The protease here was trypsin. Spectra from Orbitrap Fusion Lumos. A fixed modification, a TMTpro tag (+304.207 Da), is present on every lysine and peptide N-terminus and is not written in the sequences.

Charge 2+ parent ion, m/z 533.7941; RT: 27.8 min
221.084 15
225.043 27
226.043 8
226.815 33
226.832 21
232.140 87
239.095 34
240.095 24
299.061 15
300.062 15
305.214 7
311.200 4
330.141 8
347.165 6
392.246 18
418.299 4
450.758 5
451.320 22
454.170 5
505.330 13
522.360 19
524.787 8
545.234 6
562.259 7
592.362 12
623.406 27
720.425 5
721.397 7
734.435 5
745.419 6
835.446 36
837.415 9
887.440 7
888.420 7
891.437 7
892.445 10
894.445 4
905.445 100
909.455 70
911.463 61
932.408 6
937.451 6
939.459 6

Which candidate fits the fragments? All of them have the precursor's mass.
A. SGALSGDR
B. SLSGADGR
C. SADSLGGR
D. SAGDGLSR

B, SLSGADGR. b and y ions with a match: 3 for A, 8 for B, 3 for C and 1 for D.

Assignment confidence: 95%
Peak labels: y2 +GR 232.140, y3 +D 347.165, y6 +SGA 562.259, b1 +S 392.246, b2 +L 505.330, b3 +S 592.362, b5 +GA 720.425, b6 +D 835.446, y3-NH3 330.141, y6-NH3 545.234, p-H2O^2+ 524.787, cleaved tag 305.214